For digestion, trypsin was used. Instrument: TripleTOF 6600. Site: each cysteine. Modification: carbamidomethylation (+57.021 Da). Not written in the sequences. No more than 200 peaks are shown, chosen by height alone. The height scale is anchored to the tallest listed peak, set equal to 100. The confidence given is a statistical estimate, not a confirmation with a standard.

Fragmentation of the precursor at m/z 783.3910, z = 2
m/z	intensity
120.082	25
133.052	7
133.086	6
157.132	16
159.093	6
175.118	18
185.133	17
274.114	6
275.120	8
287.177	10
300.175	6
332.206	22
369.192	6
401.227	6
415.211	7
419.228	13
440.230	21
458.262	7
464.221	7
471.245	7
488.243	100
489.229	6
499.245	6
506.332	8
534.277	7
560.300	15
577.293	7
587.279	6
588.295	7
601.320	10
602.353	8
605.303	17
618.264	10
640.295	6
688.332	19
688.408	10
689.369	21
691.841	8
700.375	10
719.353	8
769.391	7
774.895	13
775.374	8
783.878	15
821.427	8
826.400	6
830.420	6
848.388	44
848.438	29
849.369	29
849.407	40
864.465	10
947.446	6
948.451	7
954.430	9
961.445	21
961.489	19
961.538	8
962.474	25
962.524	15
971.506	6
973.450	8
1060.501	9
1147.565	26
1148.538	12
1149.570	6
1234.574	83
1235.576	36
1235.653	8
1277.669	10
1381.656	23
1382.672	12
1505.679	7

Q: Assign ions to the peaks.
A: 120.08 is imm F, 157.13 is a2, 159.09 is imm W, 175.12 is y1, 274.11 is SW internal, 419.23 is b4, 488.24 is y4, 601.32 is y5, 605.30 is b5, 700.38 is b6-H2O, 774.90 is prec-NH3^2, 848.39 is y7, 947.45 is b8-H2O, 948.45 is b8-H2O 13C, 961.49 is y8, 1060.50 is b9-H2O, 1147.57 is y9, 1234.57 is y10, 1235.58 is y10 13C, 1381.66 is y11

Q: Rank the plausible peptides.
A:
  ALFSWLCSIPTDR, probability 0.99

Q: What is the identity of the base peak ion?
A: You are looking at y4 at m/z 488.243, which corresponds to the last 4 residues (PTDR), charge 1+.

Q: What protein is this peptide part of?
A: Transglutaminase-like domain-containing protein (T265_01200, A0A075AJ38), residues 164 to 176; the same sequence is also encoded elsewhere (other genes: 1).